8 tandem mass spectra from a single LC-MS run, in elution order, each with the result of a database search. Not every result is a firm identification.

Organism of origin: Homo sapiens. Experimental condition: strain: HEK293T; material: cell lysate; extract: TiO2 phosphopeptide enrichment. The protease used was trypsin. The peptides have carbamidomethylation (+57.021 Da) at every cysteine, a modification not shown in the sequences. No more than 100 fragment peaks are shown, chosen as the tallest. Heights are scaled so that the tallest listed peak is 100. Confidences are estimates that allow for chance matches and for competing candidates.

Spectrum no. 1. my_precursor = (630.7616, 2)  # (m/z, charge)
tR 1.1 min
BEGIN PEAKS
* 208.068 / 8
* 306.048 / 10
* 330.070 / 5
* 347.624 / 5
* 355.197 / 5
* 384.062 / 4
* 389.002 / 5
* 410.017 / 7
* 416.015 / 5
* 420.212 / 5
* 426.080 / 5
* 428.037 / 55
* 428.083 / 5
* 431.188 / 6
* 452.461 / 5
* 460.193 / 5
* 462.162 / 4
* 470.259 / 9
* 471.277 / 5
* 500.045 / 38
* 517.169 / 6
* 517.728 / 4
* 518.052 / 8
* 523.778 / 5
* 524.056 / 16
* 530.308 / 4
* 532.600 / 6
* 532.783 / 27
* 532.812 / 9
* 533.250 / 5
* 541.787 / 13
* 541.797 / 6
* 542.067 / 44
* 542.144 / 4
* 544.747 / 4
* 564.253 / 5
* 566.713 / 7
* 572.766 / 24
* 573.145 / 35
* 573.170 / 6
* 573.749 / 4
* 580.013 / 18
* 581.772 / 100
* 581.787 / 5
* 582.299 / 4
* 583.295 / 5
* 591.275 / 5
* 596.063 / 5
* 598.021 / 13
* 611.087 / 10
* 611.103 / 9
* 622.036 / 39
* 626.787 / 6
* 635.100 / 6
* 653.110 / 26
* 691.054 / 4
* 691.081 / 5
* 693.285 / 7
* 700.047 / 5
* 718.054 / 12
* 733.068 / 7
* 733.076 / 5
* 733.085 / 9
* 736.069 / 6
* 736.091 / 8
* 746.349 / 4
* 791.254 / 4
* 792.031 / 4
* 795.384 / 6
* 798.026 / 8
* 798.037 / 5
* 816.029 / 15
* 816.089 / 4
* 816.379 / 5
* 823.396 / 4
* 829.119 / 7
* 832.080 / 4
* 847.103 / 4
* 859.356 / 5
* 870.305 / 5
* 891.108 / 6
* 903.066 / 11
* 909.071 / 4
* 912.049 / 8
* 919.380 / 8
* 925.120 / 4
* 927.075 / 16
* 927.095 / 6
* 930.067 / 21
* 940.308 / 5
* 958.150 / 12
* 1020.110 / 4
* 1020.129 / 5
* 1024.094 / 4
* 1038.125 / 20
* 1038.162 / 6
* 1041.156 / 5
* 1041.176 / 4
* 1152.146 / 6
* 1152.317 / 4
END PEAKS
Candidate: RGS[+79.9663]RSS[+79.9663]PEPK (speculative); alternatively RGS[+79.9663]RS[+79.9663]SPEPK (speculative); alternatively RGSRS[+79.9663]S[+79.9663]PEPK (speculative)
Positional isomers that this scan does not fully resolve.
Precursor neutral mass: 1259.509 Da
Annotated peaks under the best match: {"p-H3PO4++": 581.772, "y_4": 470.259, "b_8-H3PO4": 919.380, "b_6-H3PO4": 693.285, "b_8-H3PO4++": 460.193, "y_3-H2O": 355.197, "b_7-H2O": 870.305, "b_6": 791.254}

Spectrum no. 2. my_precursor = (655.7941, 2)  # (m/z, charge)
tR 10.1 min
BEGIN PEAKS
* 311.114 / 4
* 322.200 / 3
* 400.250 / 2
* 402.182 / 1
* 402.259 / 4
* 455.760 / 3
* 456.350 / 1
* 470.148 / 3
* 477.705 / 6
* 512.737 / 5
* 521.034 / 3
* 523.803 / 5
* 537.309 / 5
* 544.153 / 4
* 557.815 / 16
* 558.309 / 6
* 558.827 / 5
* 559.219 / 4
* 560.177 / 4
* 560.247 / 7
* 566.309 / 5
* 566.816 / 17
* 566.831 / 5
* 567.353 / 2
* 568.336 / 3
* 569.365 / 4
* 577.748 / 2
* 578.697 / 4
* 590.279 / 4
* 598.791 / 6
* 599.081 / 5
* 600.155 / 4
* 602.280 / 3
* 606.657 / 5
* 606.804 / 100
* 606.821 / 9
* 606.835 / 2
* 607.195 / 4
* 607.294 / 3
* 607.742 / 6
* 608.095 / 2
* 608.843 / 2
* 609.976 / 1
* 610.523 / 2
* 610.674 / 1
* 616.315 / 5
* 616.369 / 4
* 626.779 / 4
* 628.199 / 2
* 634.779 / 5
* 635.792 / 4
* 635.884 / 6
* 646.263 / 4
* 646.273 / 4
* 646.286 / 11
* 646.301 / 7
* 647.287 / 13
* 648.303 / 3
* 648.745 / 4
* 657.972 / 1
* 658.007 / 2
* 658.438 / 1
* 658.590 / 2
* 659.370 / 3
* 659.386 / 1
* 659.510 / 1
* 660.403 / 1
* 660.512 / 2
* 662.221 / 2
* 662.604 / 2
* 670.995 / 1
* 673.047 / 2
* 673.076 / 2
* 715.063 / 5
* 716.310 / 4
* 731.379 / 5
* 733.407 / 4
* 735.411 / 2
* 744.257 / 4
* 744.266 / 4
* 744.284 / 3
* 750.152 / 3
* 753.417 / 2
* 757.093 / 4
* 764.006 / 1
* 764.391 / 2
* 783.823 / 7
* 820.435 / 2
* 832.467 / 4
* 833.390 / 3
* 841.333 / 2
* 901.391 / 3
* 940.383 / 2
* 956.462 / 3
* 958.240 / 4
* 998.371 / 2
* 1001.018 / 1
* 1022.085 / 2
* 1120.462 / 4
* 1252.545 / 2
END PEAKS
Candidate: RRS[+79.9663]PS[+79.9663]PPPTR (speculative); alternatively RRSPS[+79.9663]PPPT[+79.9663]R (speculative); alternatively RRS[+79.9663]PSPPPT[+79.9663]R (speculative)
Positional isomers that this scan does not fully resolve.
Species: Homo sapiens
Precursor neutral mass: 1309.574 Da
Annotated peaks under the best match: {"p-H3PO4++": 606.804, "p-NH3++": 647.287, "b_5-H3PO4": 646.286, "y_7-H3PO4": 733.407, "y_6-H2O": 716.310, "b_5": 744.257, "y_9++": 577.748, "y_8": 998.371}

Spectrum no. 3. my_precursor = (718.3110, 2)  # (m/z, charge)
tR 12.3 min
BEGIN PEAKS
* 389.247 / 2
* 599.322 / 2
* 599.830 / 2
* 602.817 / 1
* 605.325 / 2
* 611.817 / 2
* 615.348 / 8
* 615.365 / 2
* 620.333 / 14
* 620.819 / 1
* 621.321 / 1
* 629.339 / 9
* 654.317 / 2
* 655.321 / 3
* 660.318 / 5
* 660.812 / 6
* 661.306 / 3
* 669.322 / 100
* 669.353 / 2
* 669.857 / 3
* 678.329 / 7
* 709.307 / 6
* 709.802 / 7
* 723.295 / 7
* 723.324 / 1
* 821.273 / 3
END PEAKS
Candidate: RS[+79.9663]SRSS[+79.9663]PELTR (speculative); alternatively RSS[+79.9663]RSS[+79.9663]PELTR (speculative); alternatively RSSRS[+79.9663]S[+79.9663]PELTR (speculative)
Positional isomers that this scan does not fully resolve.
Precursor neutral mass: 1434.607 Da
Annotated peaks under the best match: {"p-H3PO4++": 669.322, "y_5": 615.348, "p-NH3++": 709.802, "b_6-H3PO4": 723.295, "p-H2O++": 709.307, "b_6": 821.273, "y_3": 389.247}

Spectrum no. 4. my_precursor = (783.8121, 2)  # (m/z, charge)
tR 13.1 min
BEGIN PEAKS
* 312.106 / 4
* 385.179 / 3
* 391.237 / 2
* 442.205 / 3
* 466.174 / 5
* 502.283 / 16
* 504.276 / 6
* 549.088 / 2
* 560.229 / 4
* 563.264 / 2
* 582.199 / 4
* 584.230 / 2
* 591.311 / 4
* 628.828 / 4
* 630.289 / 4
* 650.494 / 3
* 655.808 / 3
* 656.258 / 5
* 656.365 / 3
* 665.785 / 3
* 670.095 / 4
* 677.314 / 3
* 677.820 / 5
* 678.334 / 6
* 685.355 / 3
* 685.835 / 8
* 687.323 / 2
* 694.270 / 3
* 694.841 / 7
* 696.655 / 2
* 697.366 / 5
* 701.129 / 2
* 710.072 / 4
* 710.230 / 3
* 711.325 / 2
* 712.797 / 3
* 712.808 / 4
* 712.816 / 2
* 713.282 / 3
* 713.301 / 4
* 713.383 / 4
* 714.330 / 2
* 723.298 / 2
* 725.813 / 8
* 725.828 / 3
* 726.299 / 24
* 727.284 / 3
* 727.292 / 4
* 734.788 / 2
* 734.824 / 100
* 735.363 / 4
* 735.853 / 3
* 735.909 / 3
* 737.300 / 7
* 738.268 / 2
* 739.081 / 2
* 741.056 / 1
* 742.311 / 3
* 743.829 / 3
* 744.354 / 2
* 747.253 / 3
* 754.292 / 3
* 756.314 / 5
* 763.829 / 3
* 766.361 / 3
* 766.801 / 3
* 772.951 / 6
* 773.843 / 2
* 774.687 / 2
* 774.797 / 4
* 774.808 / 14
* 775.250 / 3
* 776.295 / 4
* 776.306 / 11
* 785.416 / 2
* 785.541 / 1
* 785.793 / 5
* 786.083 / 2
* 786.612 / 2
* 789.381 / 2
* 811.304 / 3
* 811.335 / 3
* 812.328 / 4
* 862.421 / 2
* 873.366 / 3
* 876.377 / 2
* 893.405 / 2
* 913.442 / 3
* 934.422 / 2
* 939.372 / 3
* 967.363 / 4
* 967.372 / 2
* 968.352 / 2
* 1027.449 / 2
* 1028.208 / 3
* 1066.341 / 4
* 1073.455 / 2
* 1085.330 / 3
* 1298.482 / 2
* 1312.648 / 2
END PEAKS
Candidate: DRTS[+79.9663]RDSS[+79.9663]PVMR (tentative); alternatively DRT[+79.9663]SRDSS[+79.9663]PVMR (speculative); alternatively DRTS[+79.9663]RDS[+79.9663]SPVMR (speculative)
Positional isomers that this scan does not fully resolve.
Species: Homo sapiens
Precursor neutral mass: 1565.610 Da
Annotated peaks under the best match: {"p-H3PO4++": 734.824, "y_11++": 726.299, "y_4": 502.283, "p-H2O++": 774.808, "y_6": 756.314, "b_8-H3PO4": 967.363, "y_11-H3PO4++": 677.314, "b_4-H3PO4": 442.205, "y_8": 1027.449}

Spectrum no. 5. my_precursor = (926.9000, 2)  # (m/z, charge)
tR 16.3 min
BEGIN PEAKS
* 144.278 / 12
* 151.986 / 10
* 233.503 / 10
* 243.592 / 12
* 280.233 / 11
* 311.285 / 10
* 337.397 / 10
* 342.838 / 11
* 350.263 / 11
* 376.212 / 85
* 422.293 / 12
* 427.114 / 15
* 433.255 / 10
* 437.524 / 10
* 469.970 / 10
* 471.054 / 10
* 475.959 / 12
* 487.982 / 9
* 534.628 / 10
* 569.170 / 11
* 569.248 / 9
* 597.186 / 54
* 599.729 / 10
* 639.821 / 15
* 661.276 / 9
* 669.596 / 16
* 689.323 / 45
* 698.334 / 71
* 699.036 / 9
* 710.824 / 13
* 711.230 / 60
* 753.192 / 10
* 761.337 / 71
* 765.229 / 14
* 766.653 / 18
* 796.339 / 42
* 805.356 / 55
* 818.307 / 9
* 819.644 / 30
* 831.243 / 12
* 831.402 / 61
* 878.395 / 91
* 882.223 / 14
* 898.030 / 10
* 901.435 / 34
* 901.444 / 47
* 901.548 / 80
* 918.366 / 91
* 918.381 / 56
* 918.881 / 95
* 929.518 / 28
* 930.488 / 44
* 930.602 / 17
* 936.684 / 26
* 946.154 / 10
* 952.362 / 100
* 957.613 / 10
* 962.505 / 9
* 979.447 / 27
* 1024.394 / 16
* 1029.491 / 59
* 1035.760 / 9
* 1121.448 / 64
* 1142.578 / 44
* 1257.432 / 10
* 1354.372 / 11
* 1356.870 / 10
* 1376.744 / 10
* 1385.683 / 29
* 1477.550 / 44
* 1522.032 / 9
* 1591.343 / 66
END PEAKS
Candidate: S[+79.9663]QYHDLQAPDNQQTK (tentative); alternatively SQY[+79.9663]HDLQAPDNQQTK (tentative)
Positional isomers that this scan does not fully resolve.
Species: Homo sapiens
Precursor neutral mass: 1851.785 Da
Annotated peaks under the best match: {"b_7": 952.362, "p-NH3++ isotope": 918.881, "y_3": 376.212, "y_9": 1029.491, "p-NH3++": 918.381, "y_12-NH3++": 689.323, "b_12": 1477.550, "y_10": 1142.578, "y_8": 901.435, "b_10-H3PO4++": 569.248}

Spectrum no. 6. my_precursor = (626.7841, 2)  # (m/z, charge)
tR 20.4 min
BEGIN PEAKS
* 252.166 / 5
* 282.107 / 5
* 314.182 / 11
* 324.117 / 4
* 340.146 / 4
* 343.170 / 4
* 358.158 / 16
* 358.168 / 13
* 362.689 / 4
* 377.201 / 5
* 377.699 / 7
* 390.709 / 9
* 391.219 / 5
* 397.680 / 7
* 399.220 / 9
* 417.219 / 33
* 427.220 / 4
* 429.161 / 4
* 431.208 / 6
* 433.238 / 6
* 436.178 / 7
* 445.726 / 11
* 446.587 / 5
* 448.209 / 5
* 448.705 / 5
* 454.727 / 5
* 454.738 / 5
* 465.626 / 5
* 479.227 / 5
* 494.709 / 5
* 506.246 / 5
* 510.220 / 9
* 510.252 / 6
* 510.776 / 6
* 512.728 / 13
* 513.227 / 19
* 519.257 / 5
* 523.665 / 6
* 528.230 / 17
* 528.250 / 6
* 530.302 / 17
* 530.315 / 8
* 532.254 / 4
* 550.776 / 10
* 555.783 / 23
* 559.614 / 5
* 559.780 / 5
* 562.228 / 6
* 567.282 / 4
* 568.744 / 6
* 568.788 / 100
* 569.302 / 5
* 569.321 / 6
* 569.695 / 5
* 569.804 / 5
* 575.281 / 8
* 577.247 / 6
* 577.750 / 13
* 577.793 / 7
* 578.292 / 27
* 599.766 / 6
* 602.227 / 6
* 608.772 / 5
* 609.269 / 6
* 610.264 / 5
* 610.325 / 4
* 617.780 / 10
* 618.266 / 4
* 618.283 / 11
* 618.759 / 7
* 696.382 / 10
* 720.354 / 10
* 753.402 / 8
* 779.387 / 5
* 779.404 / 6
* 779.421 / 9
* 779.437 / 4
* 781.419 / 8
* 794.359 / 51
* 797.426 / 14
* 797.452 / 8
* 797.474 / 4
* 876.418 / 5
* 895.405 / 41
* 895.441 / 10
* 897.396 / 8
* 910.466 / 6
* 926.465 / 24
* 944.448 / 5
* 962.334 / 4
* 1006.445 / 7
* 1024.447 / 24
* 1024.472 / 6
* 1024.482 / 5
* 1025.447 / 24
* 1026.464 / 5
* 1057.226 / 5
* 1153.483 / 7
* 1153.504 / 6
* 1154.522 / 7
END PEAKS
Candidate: VEETS[+79.9663]PLGNAR (firm)
Molecular formula: C48H82N15O22P
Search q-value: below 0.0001
Species: Homo sapiens
Precursor neutral mass: 1251.554 Da
Annotated peaks: {"y_7": 794.359, "y_8": 895.405, "y_4": 417.219, "y_9-H3PO4": 926.465, "y_9 isotope": 1025.447, "y_9": 1024.447, "y_5": 530.302, "b_5-H3PO4": 528.230, "b_3": 358.158, "y_8-H3PO4": 797.426, "y_9++": 512.728, "y_6++": 314.182, "p-H2O++ isotope": 618.283, "y_7-H3PO4": 696.382, "p-H2O++": 617.780, "y_8-H3PO4++": 399.220, "y_10": 1153.483, "y_7++": 397.680, "y_9-H2O": 1006.445, "p-H3PO4++": 577.793, "y_10++": 577.247, "y_10-NH3++": 568.744, "y_10-H3PO4++": 528.250, "y_8++": 448.209, "p-NH3++": 618.266, "y_6-NH3": 610.325, "b_3-H2O": 340.146, "y_3-NH3": 343.170}

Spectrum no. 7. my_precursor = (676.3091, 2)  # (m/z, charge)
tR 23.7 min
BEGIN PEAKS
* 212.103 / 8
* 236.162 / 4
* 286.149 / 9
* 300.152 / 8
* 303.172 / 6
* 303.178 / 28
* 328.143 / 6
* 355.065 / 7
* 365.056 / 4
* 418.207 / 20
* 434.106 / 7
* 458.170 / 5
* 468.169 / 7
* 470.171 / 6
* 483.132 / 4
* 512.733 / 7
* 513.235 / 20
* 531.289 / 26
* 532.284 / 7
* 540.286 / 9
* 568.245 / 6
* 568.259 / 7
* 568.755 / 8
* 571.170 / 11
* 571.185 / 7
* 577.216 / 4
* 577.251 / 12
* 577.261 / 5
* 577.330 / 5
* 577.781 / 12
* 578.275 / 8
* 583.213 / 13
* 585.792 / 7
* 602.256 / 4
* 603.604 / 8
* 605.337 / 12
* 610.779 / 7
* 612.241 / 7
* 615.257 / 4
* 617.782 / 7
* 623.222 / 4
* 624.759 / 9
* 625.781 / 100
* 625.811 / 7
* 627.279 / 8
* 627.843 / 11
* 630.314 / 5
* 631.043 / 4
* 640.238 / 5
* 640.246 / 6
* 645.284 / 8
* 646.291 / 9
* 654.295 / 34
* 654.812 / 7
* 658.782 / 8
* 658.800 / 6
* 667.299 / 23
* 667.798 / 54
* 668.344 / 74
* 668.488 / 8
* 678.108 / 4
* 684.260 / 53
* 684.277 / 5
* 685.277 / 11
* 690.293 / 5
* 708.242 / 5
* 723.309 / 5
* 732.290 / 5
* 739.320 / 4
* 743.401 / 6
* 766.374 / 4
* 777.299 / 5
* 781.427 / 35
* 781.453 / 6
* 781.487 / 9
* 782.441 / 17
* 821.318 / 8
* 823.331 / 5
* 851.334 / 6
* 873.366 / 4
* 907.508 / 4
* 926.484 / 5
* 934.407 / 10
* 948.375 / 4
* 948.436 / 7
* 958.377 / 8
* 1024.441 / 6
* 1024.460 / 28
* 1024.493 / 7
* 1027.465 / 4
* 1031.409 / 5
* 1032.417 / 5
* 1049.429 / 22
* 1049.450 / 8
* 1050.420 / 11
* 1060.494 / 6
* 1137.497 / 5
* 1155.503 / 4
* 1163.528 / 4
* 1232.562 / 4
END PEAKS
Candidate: TPEY[+79.9663]LHIDQR (firm)
Molecular formula: C56H87N16O21P
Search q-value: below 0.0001
Species: Homo sapiens
Precursor neutral mass: 1350.604 Da
Annotated peaks: {"y_9++": 625.781, "y_5": 668.344, "p-NH3++": 667.798, "b_5": 684.260, "y_6": 781.427, "y_7": 1024.460, "y_2": 303.178, "y_4": 531.289, "p-H2O++": 667.299, "b_8": 1049.429, "y_3": 418.207, "int PEY[+79.9663]L": 583.213, "y_8++": 577.251, "b_7": 934.407, "y_2-NH3": 286.149, "a_3": 300.152, "b_6": 821.318, "b_4": 571.185, "y_7++": 512.733, "y_8-H2O++": 568.245, "b_8-H2O isotope": 1032.417, "b_8-H2O": 1031.409, "y_9-H2O": 1232.562, "int EY[+79.9663]LH": 623.222}

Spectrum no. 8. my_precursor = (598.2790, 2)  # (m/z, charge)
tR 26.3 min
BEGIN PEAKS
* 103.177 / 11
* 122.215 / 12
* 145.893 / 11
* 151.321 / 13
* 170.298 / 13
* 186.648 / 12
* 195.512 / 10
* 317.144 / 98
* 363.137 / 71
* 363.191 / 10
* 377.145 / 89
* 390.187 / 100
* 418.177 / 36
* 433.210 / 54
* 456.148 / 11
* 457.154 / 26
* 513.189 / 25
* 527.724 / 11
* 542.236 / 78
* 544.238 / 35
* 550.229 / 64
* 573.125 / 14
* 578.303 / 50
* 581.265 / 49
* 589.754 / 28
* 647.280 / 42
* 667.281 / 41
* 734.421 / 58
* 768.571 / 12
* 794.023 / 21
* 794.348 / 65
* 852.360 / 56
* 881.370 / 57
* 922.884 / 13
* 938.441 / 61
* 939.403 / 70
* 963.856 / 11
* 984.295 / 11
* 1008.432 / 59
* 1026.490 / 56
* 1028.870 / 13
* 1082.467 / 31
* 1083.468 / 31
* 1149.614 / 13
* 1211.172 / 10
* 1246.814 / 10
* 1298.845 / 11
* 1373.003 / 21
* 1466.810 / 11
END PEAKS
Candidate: IGSGSFGTVY[+79.9663]K (good)
Molecular formula: C51H79N12O19P
Precursor neutral mass: 1194.543 Da
Annotated peaks: {"y_6": 794.348, "y_7": 881.370, "y_5": 647.280, "y_10": 1082.467, "y_10 isotope": 1083.468, "p-NH3++": 589.754}